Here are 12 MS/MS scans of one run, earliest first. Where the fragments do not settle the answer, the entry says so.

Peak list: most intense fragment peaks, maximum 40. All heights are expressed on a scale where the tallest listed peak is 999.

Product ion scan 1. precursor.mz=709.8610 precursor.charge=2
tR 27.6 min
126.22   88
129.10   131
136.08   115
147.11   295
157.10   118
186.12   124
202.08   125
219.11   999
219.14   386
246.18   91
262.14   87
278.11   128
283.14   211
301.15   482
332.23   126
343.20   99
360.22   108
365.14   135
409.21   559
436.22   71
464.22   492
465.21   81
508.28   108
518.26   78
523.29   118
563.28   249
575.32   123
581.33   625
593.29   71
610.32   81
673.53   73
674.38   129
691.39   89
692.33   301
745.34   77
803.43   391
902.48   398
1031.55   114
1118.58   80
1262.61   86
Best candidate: VGGSSEVEVNEK[Carbamidomethyl]K - 0.75
Fragment assignments:
a2: 129.10
y1: 147.11
b2: 157.10
a3: 186.12
internal GGS: 202.08
b4-H2O: 283.14
b4: 301.15
y2: 332.23
y4: 575.32
y5: 674.38
b8: 745.34
y6: 803.43
y7: 902.48
y8: 1031.55
y9: 1118.58
y11: 1262.61

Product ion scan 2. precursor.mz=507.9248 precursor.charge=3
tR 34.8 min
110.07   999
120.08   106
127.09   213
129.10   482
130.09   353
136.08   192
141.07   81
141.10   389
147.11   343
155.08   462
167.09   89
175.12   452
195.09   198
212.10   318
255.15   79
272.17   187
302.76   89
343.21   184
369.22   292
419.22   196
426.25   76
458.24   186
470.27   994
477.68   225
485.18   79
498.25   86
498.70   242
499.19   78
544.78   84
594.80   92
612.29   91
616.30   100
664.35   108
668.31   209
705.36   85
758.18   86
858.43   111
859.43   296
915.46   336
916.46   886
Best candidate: K[Carbamidomethyl]IDSDLEGHPTPR - 0.35 / KIDSD[Carbamidomethyl]LEGHPTPR - 0.05 / KID[Carbamidomethyl]SDLEGHPTPR - 0.05
Fragment assignments (top candidate):
immonium H: 110.07
b2-H2O++: 141.10
y1: 175.12
y2-NH3: 255.15
y2: 272.17
y4: 470.27
y11++: 612.29
b5: 616.30
y6: 664.35
b7: 858.43
b8: 915.46

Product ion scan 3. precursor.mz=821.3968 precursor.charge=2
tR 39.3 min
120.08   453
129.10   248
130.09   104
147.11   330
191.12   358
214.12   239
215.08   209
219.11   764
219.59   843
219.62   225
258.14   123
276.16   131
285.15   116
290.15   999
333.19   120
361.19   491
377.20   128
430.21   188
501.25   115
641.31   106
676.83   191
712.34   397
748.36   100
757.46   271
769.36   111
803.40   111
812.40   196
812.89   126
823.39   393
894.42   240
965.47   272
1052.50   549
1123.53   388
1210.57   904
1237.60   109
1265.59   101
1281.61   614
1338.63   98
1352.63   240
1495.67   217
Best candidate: unidentified

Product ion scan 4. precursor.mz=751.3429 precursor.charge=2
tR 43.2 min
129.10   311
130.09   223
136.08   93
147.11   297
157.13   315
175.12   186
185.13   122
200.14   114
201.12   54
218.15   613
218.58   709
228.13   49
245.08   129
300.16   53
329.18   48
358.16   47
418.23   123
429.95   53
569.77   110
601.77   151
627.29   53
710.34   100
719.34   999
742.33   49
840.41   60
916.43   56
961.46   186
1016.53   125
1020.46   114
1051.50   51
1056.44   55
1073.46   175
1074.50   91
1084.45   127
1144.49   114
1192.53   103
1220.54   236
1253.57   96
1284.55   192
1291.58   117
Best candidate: ALDSM[Oxidation]QASLEAEAK plus a sodium ion in place of a proton (+21.982 Da), site not determined - 0.40
Fragment assignments:
y1-H2O: 129.10
y1-NH3: 130.09
y1: 147.11
a2: 157.13
b2: 185.13
y2-H2O: 200.14
y2-NH3: 201.12
y2: 218.15
b3: 300.16
y3-H2O: 329.18
y4: 418.23
y11-CH4SO++: 569.77
y11++: 601.77
p-CH4SO++: 719.34
y8: 840.41
b10-CH4SO: 1020.46
b10: 1084.45
b12-CH4SO: 1220.54
y12-CH4SO: 1253.57
b12: 1284.55
b13-CH4SO: 1291.58

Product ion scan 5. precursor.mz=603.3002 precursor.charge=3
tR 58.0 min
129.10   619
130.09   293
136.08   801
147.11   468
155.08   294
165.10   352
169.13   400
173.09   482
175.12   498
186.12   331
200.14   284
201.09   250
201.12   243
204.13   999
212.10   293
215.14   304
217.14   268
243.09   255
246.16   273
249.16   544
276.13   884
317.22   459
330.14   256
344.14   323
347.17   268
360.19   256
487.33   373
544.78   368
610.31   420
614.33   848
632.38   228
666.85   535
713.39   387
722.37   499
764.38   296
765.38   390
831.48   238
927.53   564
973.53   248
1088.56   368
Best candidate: EAFQLMDADK[Carbamidomethyl]DGIIGK - 0.65
Fragment assignments:
y1-H2O: 129.10
y1-NH3: 130.09
y1: 147.11
a2: 173.09
y2-H2O: 186.12
b2: 201.09
y2: 204.13
y3: 317.22
b3-H2O: 330.14
internal AFQ: 347.17
y10++: 544.78
y11++: 610.31
y12++: 666.85
y13-NH3++: 722.37
y9: 973.53
y10: 1088.56

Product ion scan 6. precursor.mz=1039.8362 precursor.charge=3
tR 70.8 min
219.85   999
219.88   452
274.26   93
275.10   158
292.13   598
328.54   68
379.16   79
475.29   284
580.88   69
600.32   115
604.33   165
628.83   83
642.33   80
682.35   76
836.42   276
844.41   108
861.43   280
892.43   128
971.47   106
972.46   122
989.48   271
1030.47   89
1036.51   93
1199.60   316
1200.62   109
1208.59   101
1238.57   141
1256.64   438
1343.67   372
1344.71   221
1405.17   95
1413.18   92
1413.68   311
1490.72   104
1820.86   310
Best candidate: YQSYIDYLHISDQFSGPIQQEEGGTLK via the M+1 peak - 0.90
Elemental formula: C140H206N34O47 | Calculated mass: 3115.4775 Da | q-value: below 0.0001 | Order not fixed by the main ion series: Y1-Q2, Y4-I10, S11-F14, P17-I18, Q20-E21, G23-K27
Fragment assignments:
b2-NH3: 275.10
b2: 292.13
b3: 379.16
y5: 475.29
y11++: 600.32
y6: 604.33
y12++: 628.83
y8-NH3: 844.41
y8: 861.43
y9-H2O: 971.47
y9-NH3: 972.46
y9: 989.48
y12: 1256.64
y13: 1343.67
y25++: 1413.18
y25++ 13C: 1413.68
y17: 1820.86

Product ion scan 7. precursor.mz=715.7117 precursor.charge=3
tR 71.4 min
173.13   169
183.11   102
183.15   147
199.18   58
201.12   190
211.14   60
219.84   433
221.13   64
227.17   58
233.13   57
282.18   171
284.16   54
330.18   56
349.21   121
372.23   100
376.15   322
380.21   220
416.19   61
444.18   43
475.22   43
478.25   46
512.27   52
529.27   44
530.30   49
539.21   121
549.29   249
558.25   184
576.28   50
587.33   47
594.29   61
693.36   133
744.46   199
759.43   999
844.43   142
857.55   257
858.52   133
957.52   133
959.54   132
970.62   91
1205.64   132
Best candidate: VTVTFYPYDVTVPIAETTK via the M+1 peak - 0.90
Elemental formula: C101H154N20O31 | Calculated mass: 2143.1089 Da | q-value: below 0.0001 | Order not fixed by the main ion series: V1-T2, V3-V10, T11-V12, P13-I14, T17-K19
Fragment assignments:
a2: 173.13
b2-H2O: 183.11
internal PI-CO: 183.15
b2: 201.12
internal PI: 211.14
b3-H2O: 282.18
y3: 349.21
internal PYD: 376.15
y7++: 380.21
internal PYDV: 475.22
y4: 478.25
internal PIAET: 512.27
b5-H2O: 530.30
internal YPYD: 539.21
y5: 549.29
b6-H2O: 693.36
y7: 759.43
y9: 959.54

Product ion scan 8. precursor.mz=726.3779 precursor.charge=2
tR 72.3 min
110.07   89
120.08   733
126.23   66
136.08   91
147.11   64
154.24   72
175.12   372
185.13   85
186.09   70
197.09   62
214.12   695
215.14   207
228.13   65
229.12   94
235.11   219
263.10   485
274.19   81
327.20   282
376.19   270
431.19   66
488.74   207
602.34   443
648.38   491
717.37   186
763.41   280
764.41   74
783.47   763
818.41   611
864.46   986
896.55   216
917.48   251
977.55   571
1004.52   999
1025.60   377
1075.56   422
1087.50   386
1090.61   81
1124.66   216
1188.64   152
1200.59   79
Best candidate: FDLASVTDWQLR via the M+1 peak - 0.90
Elemental formula: C66H99N17O20 | Calculated mass: 1449.7252 Da | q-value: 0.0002 | Protein: Epoxide hydrolase (Jheh3, A0A023SGM0) | Order not fixed by the main ion series: F1-D2, W9-L11
Fragment assignments:
immonium F: 120.08
y1: 175.12
internal LA: 185.13
internal DL: 229.12
a2: 235.11
b2: 263.10
b3: 376.19
y4: 602.34
y5: 717.37
y6: 818.41
y7: 917.48
y8: 1004.52
y9: 1075.56
y10: 1188.64

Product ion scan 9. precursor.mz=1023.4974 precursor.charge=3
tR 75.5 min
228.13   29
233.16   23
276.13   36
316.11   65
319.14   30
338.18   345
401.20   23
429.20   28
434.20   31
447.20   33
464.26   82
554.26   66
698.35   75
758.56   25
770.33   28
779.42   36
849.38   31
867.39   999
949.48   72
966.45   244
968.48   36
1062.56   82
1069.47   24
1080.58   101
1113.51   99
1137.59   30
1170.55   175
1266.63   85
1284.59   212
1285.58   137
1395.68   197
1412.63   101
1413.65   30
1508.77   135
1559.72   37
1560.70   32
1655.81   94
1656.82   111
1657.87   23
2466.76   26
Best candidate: NIVHPFASTIGEELFQNGFVPSETDYR via the M+1 peak - 0.85 / NIVHPFASTIGEELFQN[Deamidated]GFVPSETDYR - 0.15
Elemental formula: C139H203N35O44 | Calculated mass: 3066.4723 Da | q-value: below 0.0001 | Protein: FXNA-like protease (CG9416-PA, Q8MT48) | Order not fixed by the main ion series: N1-I2, V3-H4, P5-A7, S8-I10, S22-E23, T24-D25, Y26-R27
Fragment assignments (top candidate):
b2: 228.13
internal FQ: 276.13
internal GEE: 316.11
internal NGF: 319.14
y2: 338.18
internal IGEE: 429.20
y7++: 434.20
internal FQNG: 447.20
b4: 464.26
y4: 554.26
b13++: 698.35
y6: 770.33
b7: 779.42
y7-H2O: 849.38
y7: 867.39
b17++: 949.48
y8: 966.45
b10-H2O: 1062.56
b10: 1080.58
y9: 1113.51
b11: 1137.59
y10: 1170.55
b12: 1266.63
y11: 1284.59
b13: 1395.68
y12: 1412.63
b14: 1508.77
y13: 1559.72
b15: 1655.81
b15 13C: 1656.82

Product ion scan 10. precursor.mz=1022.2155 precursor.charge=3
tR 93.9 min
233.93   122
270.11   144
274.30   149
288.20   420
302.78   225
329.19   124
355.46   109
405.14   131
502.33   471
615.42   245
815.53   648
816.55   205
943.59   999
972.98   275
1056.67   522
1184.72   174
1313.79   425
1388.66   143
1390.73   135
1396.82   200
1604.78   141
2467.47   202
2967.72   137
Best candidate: QLQSHPDVSPLADTLM[Oxidation]EQLQSIITILR via the M+2 peak - 0.90
Elemental formula: C133H224N36O44S | Calculated mass: 3061.6118 Da | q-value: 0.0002 | Protein: Muscle-specific protein 300 kDa (Msp300, M9MRD1) | Order not fixed by the main ion series: Q1-M16, S21-I22, T24-I25, L26-R27
Fragment assignments:
y2: 288.20
internal M[Oxidation]EQ: 405.14
y4: 502.33
y5: 615.42
y7: 815.53
y8: 943.59
y9: 1056.67
y10: 1184.72
y11: 1313.79

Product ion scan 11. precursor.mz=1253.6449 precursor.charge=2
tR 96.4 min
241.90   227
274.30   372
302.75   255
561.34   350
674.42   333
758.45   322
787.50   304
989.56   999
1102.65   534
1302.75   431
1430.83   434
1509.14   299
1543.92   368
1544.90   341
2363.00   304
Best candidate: AM[Oxidation]DQDEQQLQTVISDILTTALR via the M+1 peak - 0.85
Elemental formula: C104H177N29O40S | Calculated mass: 2504.2428 Da | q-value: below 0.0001 | Order not fixed by the main ion series: A1-Q8, T11-V12, S14-D15, T18-R22
Fragment assignments:
y5: 561.34
y6: 674.42
y7: 787.50
y9: 989.56
y10: 1102.65
y12: 1302.75
y13: 1430.83
y14: 1543.92

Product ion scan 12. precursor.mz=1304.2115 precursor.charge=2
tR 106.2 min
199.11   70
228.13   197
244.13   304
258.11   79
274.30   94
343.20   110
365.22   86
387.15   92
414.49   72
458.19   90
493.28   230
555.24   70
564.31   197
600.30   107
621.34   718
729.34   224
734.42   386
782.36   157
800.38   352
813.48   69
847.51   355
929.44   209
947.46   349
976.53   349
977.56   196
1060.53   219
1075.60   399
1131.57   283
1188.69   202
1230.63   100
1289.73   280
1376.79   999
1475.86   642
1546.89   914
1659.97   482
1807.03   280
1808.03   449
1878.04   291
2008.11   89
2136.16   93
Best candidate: SGVVQEEAFLAVSTLVELLGAQFAK via the M+1 peak - 0.99
Elemental formula: C119H192N28O37 | Calculated mass: 2605.4003 Da | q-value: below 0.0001 | Protein: Importin subunit beta (Fs(2)Ket, O18388) | Order not fixed by the main ion series: S1-V3, F23-K25
Fragment assignments:
internal VQ: 228.13
b3: 244.13
internal QE: 258.11
b4: 343.20
y3: 365.22
internal QEE: 387.15
internal QEEA: 458.19
y4: 493.28
y5: 564.31
b6: 600.30
y6: 621.34
b7: 729.34
y7: 734.42
b8-H2O: 782.36
b8: 800.38
y8: 847.51
b9-H2O: 929.44
b9: 947.46
y9: 976.53
b10: 1060.53
y10: 1075.60
b11: 1131.57
y11: 1188.69
b12: 1230.63
y12: 1289.73
y13: 1376.79
y14: 1475.86
y15: 1546.89
y16: 1659.97
y17: 1807.03
y17 13C: 1808.03
y18: 1878.04
y20: 2136.16

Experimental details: The biological source of the sample is Drosophila melanogaster. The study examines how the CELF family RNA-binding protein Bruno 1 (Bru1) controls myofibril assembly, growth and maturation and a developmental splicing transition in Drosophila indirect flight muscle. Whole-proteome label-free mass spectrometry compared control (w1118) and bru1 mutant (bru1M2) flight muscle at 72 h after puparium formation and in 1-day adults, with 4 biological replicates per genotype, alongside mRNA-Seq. Sample details: material: flight muscle. The digesting enzyme was trypsin. The fragmentation method was HCD, and the measurements were made on Q Exactive HF.